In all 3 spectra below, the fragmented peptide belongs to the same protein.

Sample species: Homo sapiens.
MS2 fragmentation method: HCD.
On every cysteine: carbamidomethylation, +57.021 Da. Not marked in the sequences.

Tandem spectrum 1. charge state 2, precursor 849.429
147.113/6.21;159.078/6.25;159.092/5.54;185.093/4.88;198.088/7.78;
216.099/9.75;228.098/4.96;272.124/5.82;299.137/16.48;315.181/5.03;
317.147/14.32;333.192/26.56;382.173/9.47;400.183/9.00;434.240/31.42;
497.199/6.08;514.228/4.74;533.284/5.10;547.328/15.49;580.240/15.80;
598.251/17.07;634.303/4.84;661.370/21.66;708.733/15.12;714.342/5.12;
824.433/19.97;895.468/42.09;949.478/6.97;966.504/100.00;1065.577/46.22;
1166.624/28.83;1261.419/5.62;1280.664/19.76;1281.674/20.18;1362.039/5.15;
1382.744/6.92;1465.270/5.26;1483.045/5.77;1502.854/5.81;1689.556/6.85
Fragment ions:
m/z 147.113: y1
m/z 159.078: b2
m/z 159.092: imm. W
m/z 198.088: b3-H2O
m/z 216.099: b3
m/z 299.137: b4-H2O
m/z 315.181: y2-H2O
m/z 317.147: b4
m/z 333.192: y2
m/z 400.183: b5-H2O
m/z 434.240: y3
m/z 514.228: b6-H2O
m/z 533.284: y9(2+)
m/z 547.328: y4
m/z 661.370: y5
m/z 714.342: b8-H2O
m/z 824.433: y6
m/z 895.468: y7
m/z 949.478: y8-NH3
m/z 966.504: y8
m/z 1065.577: y9
m/z 1166.624: y10
m/z 1280.664: y11
m/z 1281.674: y11 iso1
Suggested sequence: ASGTTNTVAAYNLTWK
Reliability: 99%
Competing matches: none close

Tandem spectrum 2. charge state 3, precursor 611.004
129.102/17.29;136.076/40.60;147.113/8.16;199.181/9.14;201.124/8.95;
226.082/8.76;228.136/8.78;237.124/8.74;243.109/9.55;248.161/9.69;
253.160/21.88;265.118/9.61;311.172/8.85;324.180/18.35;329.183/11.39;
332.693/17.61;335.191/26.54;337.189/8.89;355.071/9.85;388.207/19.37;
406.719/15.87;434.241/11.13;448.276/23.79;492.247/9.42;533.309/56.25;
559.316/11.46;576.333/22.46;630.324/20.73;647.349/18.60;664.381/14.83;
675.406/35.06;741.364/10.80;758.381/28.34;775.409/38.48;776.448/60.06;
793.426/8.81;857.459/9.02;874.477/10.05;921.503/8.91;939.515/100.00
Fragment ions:
m/z 129.102: y1-H2O
m/z 136.076: imm. Y
m/z 147.113: y1
m/z 201.124: int. TV
m/z 228.136: int. QV
m/z 237.124: int. YT-CO
m/z 243.109: int. NQ
m/z 248.161: y2
m/z 265.118: int. YT
m/z 311.172: int. PVN
m/z 324.180: b6-H2O(2+)
m/z 329.183: int. TVQ
m/z 335.191: y3
m/z 337.189: b3-H2O
m/z 388.207: b7-H2O(2+)
m/z 434.241: b4-H2O
m/z 448.276: y4
m/z 492.247: int. QVYT
m/z 533.309: b5-H2O
m/z 559.316: y5-NH3
m/z 576.333: y5
m/z 647.349: b6-H2O
m/z 664.381: int. PKPVNQ
m/z 675.406: y6
m/z 775.409: b7-H2O
m/z 776.448: y7
m/z 793.426: b7
m/z 874.477: b8-H2O
m/z 921.503: y8-H2O
m/z 939.515: y8
Suggested sequence: EPKPVNQVYTVQISTK
Reliability: 99%
Competing matches: none close

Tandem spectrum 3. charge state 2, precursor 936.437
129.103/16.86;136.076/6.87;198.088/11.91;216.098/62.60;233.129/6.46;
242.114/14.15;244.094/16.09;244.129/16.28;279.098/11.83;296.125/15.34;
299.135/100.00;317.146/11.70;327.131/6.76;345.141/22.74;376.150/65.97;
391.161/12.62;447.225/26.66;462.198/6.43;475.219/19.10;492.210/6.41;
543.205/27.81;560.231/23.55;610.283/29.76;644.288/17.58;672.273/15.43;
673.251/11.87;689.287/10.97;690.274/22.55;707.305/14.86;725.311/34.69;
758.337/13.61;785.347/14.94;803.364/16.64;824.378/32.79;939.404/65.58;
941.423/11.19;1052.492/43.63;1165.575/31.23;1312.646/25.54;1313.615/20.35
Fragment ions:
m/z 136.076: imm. Y
m/z 198.088: b2-H2O
m/z 216.098: b2
m/z 244.094: int. NE
m/z 244.129: int. DK
m/z 279.098: y2-NH3
m/z 296.125: y2
m/z 299.135: b3-H2O
m/z 317.146: b3
m/z 327.131: int. TNE-H2O
m/z 345.141: int. TNE
m/z 391.161: int. NEF
m/z 492.210: int. TNEF
m/z 543.205: b5-NH3
m/z 560.231: b5
m/z 610.283: y5
m/z 689.287: b6-H2O
m/z 690.274: b6-NH3
m/z 707.305: b6
m/z 725.311: y6
m/z 803.364: b7-NH3
m/z 824.378: y7
m/z 939.404: y8
m/z 1052.492: y9
m/z 1165.575: y10
m/z 1312.646: y11
Suggested sequence: TNTNEFLIDVDKGENY
Reliability: 99%
Competing matches: none close

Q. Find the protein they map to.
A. Tissue factor (F3, P13726).

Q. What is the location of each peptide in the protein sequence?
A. ASGTTNTVAAYNLTWK (32-47), EPKPVNQVYTVQISTK (58-73), TNTNEFLIDVDKGENY (202-217).

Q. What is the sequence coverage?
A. That is 48 of 295 residues, so 16%.